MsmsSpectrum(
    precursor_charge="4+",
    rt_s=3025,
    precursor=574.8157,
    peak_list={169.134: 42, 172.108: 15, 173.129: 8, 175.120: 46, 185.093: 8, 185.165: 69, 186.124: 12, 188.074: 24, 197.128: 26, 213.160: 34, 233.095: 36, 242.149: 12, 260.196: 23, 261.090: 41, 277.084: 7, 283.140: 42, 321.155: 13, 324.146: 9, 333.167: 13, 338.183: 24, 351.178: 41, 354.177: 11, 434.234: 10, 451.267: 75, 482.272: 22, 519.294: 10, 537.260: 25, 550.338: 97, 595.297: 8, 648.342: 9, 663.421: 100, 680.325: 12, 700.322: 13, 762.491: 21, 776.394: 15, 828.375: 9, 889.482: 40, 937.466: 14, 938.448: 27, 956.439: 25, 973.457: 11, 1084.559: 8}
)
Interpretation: NVHWYQQKPGQAPVLVIYR, probability 0.99
Modifications: none; Formula: C108H162N30O26; Backbone bonds with an ion: 11 of 18; Order taken from the database: N1-H3, K8-P13
Peak annotations: 663.421 [y5], 550.338 [y4], 451.267 [y3], 185.165 [int VL-CO], 175.120 [y1], 283.140 [int PGQ], 169.134 [int PV-CO], 351.178 [b3], 213.160 [int VL], 197.128 [int PV], 537.260 [b4], 956.439 [b7], 338.183 [y2], 482.272 [int QQKP], 762.491 [y6], 700.322 [b5], 333.167 [b3-H2O], 321.155 [y2-NH3], 186.124 [a2], 354.177 [int PGQA], 324.146 [int HW], 828.375 [b6]

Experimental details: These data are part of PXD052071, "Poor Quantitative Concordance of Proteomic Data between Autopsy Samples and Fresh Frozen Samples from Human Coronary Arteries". Species of origin: Homo sapiens. Sample details: material: left anterior descending coronary artery, distal segment. The protease here was trypsin. The instrument was Q Exactive HF, and the fragmentation method was HCD.